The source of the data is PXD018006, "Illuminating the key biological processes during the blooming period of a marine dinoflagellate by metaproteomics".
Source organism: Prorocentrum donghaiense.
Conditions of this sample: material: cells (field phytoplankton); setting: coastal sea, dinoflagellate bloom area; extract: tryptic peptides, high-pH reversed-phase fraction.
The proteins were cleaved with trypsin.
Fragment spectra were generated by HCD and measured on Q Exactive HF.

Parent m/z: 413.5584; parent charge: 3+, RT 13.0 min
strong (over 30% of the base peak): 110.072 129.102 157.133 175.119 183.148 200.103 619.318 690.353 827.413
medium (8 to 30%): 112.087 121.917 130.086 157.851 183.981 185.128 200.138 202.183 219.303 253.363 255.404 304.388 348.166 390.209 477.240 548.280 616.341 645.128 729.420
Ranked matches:
1. LAQVHAAASSGAR - firm, 99%
Calculated monoisotopic mass: 1237.6527 Da; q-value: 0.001; Protein: Uncharacterized protein (PCOR1329_LOCUS21072, A0ABN9RIN4); Position in protein: 348-360; Observed mass: 1237.653 Da; Order not shown by the fragments: L1-A2, Q3-V4, S10-A12
Peaks accounted for:
110.072,immonium H
112.087,immonium R-NH3
157.133,a2
175.119,y1
185.128,b2
200.103,internal AQ
390.209,y4
477.240,y5
548.280,y6
619.318,y7
690.353,y8
827.413,y9